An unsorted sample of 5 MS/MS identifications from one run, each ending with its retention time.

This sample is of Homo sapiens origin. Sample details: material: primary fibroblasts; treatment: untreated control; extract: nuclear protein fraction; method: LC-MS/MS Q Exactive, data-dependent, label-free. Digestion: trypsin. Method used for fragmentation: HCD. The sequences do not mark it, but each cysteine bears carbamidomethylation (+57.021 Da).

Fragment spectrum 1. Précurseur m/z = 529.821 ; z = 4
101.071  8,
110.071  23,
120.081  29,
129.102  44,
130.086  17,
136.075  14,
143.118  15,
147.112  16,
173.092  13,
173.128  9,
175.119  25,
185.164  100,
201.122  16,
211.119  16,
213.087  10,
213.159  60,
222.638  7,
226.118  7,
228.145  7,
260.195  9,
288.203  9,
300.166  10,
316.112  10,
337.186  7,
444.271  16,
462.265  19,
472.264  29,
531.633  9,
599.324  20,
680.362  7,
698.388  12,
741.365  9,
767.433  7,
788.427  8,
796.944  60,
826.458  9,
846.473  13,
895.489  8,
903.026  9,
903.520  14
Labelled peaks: y1 at 175.119; y4 at 462.265; y5 at 599.324; y5++ at 300.166; y6 at 698.388; y7 at 826.458; y14++ at 796.944; y14+++ at 531.633; y15++ at 846.473; y16++ at 903.026; b2 at 213.159; y14-NH3++ at 788.427; a2 at 185.164; int. VT-CO at 173.128; int. VT at 201.122; immonium Q at 101.071; immonium H at 110.071; y16++ iso1 at 903.520
Match: VLVLVPTRELGIQVHSVTR
Posterior probability: 99%
Eluted at 122.0 min

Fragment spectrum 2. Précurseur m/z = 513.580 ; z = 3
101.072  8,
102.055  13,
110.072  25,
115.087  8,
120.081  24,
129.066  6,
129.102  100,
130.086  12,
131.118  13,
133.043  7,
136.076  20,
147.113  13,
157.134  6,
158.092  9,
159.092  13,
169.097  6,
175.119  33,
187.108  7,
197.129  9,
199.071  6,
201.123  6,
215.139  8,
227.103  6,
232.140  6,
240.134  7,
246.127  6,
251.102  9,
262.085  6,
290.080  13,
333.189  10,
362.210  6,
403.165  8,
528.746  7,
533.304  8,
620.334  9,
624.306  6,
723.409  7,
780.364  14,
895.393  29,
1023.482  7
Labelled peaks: y1 at 175.119; y2 at 232.140; y3 at 333.189; y5 at 533.304; y6 at 620.334; y7 at 780.364; y8 at 895.393; y9 at 1023.482; b3 at 403.165; y1-NH3 at 158.092; y11-H2O++ at 624.306; a2 at 246.127; immonium E at 102.055; immonium C(cam) at 133.043
Match: LCELKDCSSLTGR
Posterior probability: 99%
Eluted at 28.1 min

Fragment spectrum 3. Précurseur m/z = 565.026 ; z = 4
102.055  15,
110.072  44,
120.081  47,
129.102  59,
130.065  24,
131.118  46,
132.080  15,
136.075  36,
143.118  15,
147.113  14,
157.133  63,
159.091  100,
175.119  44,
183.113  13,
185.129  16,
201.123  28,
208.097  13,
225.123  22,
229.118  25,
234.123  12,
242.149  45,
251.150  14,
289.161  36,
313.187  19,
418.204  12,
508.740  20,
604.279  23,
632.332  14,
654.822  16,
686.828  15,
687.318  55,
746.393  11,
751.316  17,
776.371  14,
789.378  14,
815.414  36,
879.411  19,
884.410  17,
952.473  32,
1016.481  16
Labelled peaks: y1 at 175.119; y2 at 289.161; y3 at 418.204; y4 at 604.279; y5 at 751.316; y6 at 879.411; y7 at 1016.481; y7++ at 508.740; y10++ at 686.828; b2 at 242.149; b3 at 313.187; y5-CH4SO at 687.318; y6-CH4SO at 815.414; y7-CH4SO at 952.473; y10-CH4SO++ at 654.822; b2-NH3 at 225.123; immonium E at 102.055; immonium H at 110.072; immonium W at 159.091
Match: LQALDTGWNELHKM[+15.9949]WENR
Posterior probability: 99%
Eluted at 126.6 min

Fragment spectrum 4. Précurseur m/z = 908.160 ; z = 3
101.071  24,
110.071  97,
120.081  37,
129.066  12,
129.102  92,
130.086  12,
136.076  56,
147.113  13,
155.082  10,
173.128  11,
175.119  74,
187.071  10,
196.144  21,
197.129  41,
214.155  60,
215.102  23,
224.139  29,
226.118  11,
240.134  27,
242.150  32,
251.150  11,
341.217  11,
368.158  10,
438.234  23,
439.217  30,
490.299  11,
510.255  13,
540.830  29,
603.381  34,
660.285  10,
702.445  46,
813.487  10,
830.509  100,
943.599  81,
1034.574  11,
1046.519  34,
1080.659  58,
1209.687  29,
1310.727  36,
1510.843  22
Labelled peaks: y1 at 175.119; y4 at 490.299; y5 at 603.381; y6 at 702.445; y7 at 830.509; y8 at 943.599; y9 at 1080.659; y9++ at 540.830; y10 at 1209.687; y11 at 1310.727; y13 at 1510.843; y18++ at 1034.574; b2 at 242.150; b3 at 341.217; y7-NH3 at 813.487; b2-H2O at 224.139; b4-H2O at 438.234; b4-NH3 at 439.217; b5-NH3 at 510.255; a1 at 101.071; a2 at 214.155; int. DA at 187.071; int. VD at 215.102; int. HL at 251.150; int. TEH at 368.158; immonium H at 110.071
Match: QLVDAQKENSVSITEHLQVITTLR
Posterior probability: 99%
Eluted at 139.0 min

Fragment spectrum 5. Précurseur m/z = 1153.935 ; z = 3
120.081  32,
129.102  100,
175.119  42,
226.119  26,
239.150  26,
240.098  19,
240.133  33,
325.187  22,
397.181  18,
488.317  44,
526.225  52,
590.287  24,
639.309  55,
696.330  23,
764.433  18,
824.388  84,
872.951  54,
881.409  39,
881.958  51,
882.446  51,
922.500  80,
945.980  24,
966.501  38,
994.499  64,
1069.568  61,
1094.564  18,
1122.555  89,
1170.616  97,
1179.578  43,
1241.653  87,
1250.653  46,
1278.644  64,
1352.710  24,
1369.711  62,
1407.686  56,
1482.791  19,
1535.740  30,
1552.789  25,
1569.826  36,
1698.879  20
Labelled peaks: y1 at 175.119; y4 at 488.317; y6 at 764.433; y8 at 922.500; y9 at 1069.568; y10 at 1170.616; y11 at 1241.653; y12 at 1369.711; y13 at 1482.791; y14 at 1569.826; b3 at 397.181; b4 at 526.225; b5 at 639.309; b6 at 696.330; b7 at 824.388; b8 at 881.409; b9 at 994.499; b10 at 1122.555; b11 at 1179.578; b11++ at 590.287; b12 at 1278.644; b13 at 1407.686; b14 at 1535.740; b16++ at 881.958; b17++ at 945.980; y14-NH3 at 1552.789; b16-H2O++ at 872.951; a9 at 966.501; a10 at 1094.564; a12 at 1250.653; immonium F at 120.081
Match: [-17.0265]-QREELGQGLQGVEQKVQSLQATFGTFESILR
Posterior probability: 99%
Eluted at 234.7 min